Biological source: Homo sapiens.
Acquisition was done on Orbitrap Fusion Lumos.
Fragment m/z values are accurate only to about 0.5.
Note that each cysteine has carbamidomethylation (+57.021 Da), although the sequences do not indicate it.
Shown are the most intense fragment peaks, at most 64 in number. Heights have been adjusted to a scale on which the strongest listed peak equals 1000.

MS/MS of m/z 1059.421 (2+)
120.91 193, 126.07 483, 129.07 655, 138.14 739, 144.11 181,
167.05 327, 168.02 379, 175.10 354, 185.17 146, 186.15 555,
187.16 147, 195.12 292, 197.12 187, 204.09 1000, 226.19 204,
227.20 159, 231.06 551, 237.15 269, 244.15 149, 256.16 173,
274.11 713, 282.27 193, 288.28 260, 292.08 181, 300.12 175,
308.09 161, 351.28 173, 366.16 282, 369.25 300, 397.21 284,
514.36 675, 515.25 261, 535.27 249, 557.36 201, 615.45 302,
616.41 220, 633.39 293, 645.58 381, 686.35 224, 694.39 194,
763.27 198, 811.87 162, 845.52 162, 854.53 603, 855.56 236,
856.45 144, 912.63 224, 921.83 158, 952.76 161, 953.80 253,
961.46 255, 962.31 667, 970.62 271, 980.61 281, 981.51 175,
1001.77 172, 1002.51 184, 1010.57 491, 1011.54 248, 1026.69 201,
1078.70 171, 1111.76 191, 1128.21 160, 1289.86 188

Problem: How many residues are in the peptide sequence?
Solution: 19 residues.

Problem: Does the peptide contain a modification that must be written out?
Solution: Modified: yes (phosphorylation on S4, phosphorylation on S6 and phosphorylation on S11).

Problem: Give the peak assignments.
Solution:
- 144.11: a2
- 175.10: y1
- 282.27: b3-H2O
- 288.28: y2
- 300.12: b3
- 369.25: b4-H3PO4
- 514.36: y4
- 515.25: y4 M+1
- 615.45: y5
- 633.39: b6-H3PO4
- 686.35: y6
- 694.39: y13^2
- 854.53: y8
- 855.56: y8 M+1
- 980.61: y10-H3PO4
- 981.51: y10-H3PO4 M+1
- 1010.57: p-H3PO4^2
- 1078.70: y10
- 1289.86: y13-H3PO4

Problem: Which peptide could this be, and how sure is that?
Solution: GNKS(ph)PS(ph)PPDGS(ph)PAATPEIR (firm, 98%)